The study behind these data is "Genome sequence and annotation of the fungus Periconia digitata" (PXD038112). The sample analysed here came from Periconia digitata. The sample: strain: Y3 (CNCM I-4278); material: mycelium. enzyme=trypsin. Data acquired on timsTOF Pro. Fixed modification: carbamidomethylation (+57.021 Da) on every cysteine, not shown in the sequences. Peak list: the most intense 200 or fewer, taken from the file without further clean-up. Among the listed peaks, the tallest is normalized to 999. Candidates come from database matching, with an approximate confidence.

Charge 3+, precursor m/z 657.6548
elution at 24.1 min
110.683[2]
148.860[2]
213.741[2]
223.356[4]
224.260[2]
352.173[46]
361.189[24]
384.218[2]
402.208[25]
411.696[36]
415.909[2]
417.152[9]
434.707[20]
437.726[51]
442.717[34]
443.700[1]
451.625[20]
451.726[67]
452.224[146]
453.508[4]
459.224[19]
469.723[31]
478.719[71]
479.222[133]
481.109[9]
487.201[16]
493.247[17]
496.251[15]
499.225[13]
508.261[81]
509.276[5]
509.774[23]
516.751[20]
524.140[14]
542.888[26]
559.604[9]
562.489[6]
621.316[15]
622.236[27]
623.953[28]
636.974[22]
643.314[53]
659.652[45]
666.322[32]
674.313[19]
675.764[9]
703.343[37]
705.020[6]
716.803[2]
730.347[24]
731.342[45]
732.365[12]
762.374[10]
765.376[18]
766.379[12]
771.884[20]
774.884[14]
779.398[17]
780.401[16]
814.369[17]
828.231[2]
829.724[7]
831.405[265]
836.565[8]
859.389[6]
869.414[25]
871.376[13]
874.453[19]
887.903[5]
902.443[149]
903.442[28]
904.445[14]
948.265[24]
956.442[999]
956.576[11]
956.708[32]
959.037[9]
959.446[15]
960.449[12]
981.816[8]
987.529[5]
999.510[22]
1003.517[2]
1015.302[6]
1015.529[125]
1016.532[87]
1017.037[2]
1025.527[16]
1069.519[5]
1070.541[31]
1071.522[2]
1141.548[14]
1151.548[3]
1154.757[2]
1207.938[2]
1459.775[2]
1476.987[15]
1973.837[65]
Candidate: VHPASPNQALPESFASYR
Confidence: 0.90
Formula: C88H131N25O27; Calculated mass: 1969.9646 Da; Precursor mass error: -11.2 ppm; Share of listed intensity explained: 68%; Backbone bonds with an ion: 8 of 17; Protein match: Uncharacterized protein (PDIGIT_LOCUS11497, A0A9W4UN59); Position in protein: 33-50
Fragment ions:
m/z 496.251: y4
m/z 643.314: y5
m/z 730.347: y6
m/z 859.389: y7
m/z 956.442: y8
m/z 478.719: y8^2
m/z 1069.519: y9
m/z 703.343: b7
m/z 352.173: b7^2
m/z 831.405: b8
m/z 902.443: b9
m/z 451.726: b9^2
m/z 1015.529: b10
m/z 508.261: b10^2
m/z 621.316: b12^2
m/z 479.222: y4-NH3
m/z 469.723: y8-H2O^2
m/z 731.342: y13-H2O^2
m/z 774.884: y14-H2O^2
m/z 814.369: b8-NH3
m/z 442.717: b9-H2O^2
m/z 765.376: b15-NH3^2
m/z 874.453: a9
m/z 987.529: a10
m/z 903.442: b9 13C
m/z 904.445: b9 13C2
m/z 1016.532: b10 13C